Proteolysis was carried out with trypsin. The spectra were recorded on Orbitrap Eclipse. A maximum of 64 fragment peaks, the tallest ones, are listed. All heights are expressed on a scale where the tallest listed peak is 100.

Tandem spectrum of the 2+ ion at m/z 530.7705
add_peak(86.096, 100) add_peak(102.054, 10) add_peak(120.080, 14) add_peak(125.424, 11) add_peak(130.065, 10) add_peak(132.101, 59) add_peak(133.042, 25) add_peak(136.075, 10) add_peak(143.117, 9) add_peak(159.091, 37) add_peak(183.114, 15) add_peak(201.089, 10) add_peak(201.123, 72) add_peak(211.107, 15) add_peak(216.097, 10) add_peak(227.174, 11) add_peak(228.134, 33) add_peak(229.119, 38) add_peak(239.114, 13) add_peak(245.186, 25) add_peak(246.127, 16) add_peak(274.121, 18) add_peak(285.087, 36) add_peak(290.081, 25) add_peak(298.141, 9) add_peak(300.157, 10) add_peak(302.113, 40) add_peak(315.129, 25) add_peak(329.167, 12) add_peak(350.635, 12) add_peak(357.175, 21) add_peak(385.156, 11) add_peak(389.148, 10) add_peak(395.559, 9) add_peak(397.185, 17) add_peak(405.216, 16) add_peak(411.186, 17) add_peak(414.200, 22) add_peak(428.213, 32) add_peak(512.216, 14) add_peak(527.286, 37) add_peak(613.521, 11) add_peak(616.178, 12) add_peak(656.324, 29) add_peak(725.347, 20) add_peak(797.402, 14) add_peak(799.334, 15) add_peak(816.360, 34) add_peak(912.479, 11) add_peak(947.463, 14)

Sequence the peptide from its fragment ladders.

In neutral form, the 2+ precursor at m/z 530.7705 has a mass of 1059.526 Da.

y ladder from the C-terminus, baseline water + proton = 19.018:
y1 132.101: +113.083 = L/I
y2 245.186: +113.085 = L/I
y3 405.216: +160.030 = C(+57.02)
y(n) 947.463: +542.247 = an unassigned stretch
Whole peptide (MH+) minus the last y ion: 113.07 = L/I

The b ladder begins at 1.007 (a proton) and is read from the N-terminus:
b2 228.134: +227.127 = a gap that fits A + R, or L/I + N, or Q + V (order open)
b3 357.175: +129.041 = E
b4 428.213: +71.038 = A
b5 527.286: +99.073 = V
b6 656.324: +129.038 = E
b7 816.360: +160.036 = C(+57.02)
From the last b ion to the whole peptide (MH+ - H2O): 226.16 = a gap consistent with L/I + L/I

Given the precursor mass, the b ion at 228.134 and the y ion at 947.463 break bonds that are 114.06 apart: N

Match: INEAVEC[Carbamidomethyl]LL, calculated mass 1059.527 Da. The ladders do not distinguish L from I.

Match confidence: 0.99
Peak assignments:
y1	132.101
y2	245.186
y3	405.216
y8	947.463
b2	228.134
b3	357.175
b4	428.213
b5	527.286
b6	656.324
b7	816.360
y2-H2O	227.174
b2-NH3	211.107
b4-NH3	411.186
b7-NH3	799.334
VE-CO internal	201.123
VE internal	229.119
C[Carbamidomethyl]L-CO internal	246.127
C[Carbamidomethyl]L internal	274.121
EC[Carbamidomethyl] internal	290.081
EAV internal	300.157
NEA internal	315.129
VEC[Carbamidomethyl] internal	389.148
NEAV internal	414.200
L/I immonium	86.096
E immonium	102.054
C(cam) immonium	133.042